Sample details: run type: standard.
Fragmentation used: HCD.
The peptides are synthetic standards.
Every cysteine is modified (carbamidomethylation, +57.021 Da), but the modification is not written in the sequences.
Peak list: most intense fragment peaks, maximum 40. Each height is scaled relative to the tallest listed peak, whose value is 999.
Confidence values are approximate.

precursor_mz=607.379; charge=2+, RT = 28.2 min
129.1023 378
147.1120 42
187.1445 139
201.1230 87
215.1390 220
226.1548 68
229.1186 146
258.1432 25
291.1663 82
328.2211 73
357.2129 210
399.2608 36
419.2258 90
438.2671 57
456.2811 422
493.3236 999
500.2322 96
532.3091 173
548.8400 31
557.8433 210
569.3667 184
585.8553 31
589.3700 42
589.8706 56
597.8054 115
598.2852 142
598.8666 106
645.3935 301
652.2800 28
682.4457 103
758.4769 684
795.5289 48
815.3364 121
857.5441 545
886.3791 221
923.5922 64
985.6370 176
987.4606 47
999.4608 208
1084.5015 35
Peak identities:
- y1, 147.1120
- y3, 291.1663
- y4, 419.2258
- y5, 532.3091
- y6, 645.3935
- y7, 758.4769
- y8, 857.5441
- y9, 985.6370
- y9^2, 493.3236
- y10^2, 557.8433
- b2, 229.1186
- b3, 357.2129
- b4, 456.2811
- b5, 569.3667
- b6, 682.4457
- b7, 795.5289
- b8, 923.5922
- y1-H2O, 129.1023
- y5-NH3^2, 258.1432
- y10-H2O^2, 548.8400
- b4-H2O, 438.2671
- a2, 201.1230
- precursor-NH3^2, 598.8666
Candidate sequences:
1) VEKVIILQGSK: 99%
PTMs: none | Matched intensity: 75% | Measured neutral mass: 1212.743 Da